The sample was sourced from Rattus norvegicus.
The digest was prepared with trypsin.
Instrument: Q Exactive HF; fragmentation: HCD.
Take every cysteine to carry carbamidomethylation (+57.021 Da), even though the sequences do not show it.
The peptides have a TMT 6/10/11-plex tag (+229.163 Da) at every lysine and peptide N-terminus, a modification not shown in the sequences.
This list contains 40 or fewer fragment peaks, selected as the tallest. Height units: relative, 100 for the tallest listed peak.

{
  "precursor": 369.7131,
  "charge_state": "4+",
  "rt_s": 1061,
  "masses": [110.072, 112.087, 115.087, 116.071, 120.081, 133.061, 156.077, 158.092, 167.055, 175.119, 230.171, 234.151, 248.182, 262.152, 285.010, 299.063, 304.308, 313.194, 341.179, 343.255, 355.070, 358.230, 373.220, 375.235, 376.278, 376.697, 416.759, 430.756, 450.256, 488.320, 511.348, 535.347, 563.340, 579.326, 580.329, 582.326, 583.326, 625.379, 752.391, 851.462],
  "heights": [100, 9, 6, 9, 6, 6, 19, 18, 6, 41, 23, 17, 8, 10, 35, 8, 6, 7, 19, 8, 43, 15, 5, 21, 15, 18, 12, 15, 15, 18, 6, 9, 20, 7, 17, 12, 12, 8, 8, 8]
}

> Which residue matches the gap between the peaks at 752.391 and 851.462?
The interval measures 99.071 and matches valine (V), residue mass 99.068.

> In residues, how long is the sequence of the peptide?
A total of 11 residues.

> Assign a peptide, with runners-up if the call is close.
1. QHADAVHLISR (confident)

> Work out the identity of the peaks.
110.07 is imm H; 175.12 is y1; 230.17 is tag ion; 375.24 is y3; 341.18 is b4^2; 488.32 is y4; 158.09 is y1-17; 376.70 is b5^2; 358.23 is b1; 262.15 is y2; 112.09 is imm R-17; 851.46 is b6; 625.38 is y5; 752.39 is b5; 313.19 is y5^2

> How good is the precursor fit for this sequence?
Computed m/z 369.7125, giving +1.7 ppm error.

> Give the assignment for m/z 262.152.
Identity of m/z 262.152: y2 - the last 2 residues (SR), charge 1+.

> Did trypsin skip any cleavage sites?
Missed cleavages: none.